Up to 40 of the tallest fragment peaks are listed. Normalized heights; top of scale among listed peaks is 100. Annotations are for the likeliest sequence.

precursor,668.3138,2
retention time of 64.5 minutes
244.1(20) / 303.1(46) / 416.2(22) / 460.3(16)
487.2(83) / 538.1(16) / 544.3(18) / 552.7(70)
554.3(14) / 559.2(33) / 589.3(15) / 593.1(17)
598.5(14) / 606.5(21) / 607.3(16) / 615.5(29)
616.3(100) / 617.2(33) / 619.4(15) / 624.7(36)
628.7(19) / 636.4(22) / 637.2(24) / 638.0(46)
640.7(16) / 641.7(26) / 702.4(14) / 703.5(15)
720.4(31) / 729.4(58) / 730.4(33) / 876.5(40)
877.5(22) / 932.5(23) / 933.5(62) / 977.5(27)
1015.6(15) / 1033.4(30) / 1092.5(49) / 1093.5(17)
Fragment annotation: y2+ +QR = 303.1, y3+ +I = 416.2, y4+ +A = 487.2, y5+ +E = 616.3, y6+ +I = 729.4, y7+ +M(+15.99) = 876.5, y8+ +T = 977.5, y9+ +D = 1092.5, b2+ +DQ = 244.1, b4+ +DT = 460.3, b9+ = 1033.4, y5+ isotope = 617.2, y6+ isotope = 730.4, y7+ isotope = 877.5, y9+ isotope = 1093.5
Putative IDs:
1. DQDTM(+15.99)IEAIQR | 99%
PTMs: oxidation on M5; Formula: C53H90N16O22S; Calculated monoisotopic mass: 1334.6136 Da; Explained intensity: 49%; Bonds covered: 8 of 10; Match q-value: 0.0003; Neutral mass: 1334.613 Da

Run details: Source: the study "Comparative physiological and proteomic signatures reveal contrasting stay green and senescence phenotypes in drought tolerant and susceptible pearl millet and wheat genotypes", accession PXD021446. Species listed for the study: Triticum aestivum and [Pennisetum] glaucum subsp. monodii. Comparative physiological and proteomic study of drought stress responses in drought-tolerant and susceptible genotypes of pearl millet (843-22B, ICTP8203) and wheat (White Fife, TRI 5630). Roots, leaves and seeds were collected from well-watered control and drought-stressed plants with four biological replicates per condition to define stay-green and senescence proteome signatures. Sample details: extract: total protein, SDS-PAGE pre-fractionated, in-gel tryptic digest. Protein digestion was performed with trypsin. MS instrument: LTQ Orbitrap Elite | fragmentation: CID. Expect fragment mass errors of up to 0.5 m/z.